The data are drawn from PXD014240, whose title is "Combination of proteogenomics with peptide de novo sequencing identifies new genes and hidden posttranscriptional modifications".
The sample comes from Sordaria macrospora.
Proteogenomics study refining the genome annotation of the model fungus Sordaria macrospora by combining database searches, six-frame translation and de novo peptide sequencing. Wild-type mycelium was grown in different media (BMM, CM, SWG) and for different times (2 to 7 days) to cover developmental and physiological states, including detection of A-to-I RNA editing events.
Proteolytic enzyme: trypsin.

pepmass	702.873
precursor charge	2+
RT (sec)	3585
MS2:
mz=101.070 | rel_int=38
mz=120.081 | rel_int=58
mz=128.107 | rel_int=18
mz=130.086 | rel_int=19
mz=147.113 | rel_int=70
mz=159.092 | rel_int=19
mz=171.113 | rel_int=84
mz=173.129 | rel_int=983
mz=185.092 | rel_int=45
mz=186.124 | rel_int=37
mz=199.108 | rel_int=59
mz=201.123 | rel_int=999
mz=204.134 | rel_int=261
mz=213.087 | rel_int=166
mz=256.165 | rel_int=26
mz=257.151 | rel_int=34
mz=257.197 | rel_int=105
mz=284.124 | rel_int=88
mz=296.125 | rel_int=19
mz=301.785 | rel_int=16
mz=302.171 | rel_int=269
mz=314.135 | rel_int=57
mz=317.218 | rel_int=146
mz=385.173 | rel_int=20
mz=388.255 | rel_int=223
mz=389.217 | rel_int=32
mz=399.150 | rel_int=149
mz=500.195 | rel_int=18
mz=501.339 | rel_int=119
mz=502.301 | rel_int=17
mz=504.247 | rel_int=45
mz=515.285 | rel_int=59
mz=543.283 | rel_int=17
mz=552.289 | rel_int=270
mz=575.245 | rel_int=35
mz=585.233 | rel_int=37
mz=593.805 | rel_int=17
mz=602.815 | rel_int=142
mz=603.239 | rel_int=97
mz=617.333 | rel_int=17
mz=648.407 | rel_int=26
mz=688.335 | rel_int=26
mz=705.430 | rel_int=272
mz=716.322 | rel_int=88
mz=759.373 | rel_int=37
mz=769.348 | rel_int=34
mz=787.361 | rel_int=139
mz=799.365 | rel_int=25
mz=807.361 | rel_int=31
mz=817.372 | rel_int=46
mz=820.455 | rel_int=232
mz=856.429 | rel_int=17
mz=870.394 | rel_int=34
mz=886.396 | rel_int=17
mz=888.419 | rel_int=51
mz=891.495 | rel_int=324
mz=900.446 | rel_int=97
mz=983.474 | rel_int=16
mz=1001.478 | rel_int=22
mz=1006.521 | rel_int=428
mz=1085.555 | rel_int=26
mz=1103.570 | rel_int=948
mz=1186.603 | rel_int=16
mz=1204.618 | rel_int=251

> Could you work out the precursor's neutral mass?
It is 1403.731 Da, since (m/z − 1.00728) × 2 gives that value.

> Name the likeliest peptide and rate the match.
TVTPDADGFIALGK
P(correct): 0.99

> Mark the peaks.
201.123 is b2+, 173.129 is a2+, 1103.570 is y11+, 1006.521 is y10+, 891.495 is y9+, 705.430 is y7+, 552.289 is y11++, 302.171 is b3+, 204.134 is y2+, 1204.618 is y12+, 820.455 is y8+, 388.255 is y4+, 213.087 is int. PD, 399.150 is int. PDAD, 317.218 is y3+, 602.815 is y12++, 501.339 is y5+, 603.239 is int. PDADGF, 284.124 is int. PDA, 171.113 is int. LG, 147.113 is y1+, 199.108 is int. TP, 120.081 is imm F, 314.135 is int. TPD, 185.092 is int. PD-CO, 186.124 is y2-H2O+, 389.217 is int. GFIA, 1085.555 is y11-H2O+, 648.407 is y6+, 385.173 is int. TPDA, 130.086 is y1-NH3+, 296.125 is int. TPD-H2O, 593.805 is y12-H2O++, 886.396 is b9-H2O+, 543.283 is y11-H2O++, 1186.603 is y12-H2O+

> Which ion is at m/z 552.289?
You are looking at y11++ at m/z 552.289, which corresponds to the last 11 residues (PDADGFIALGK), charge 2+.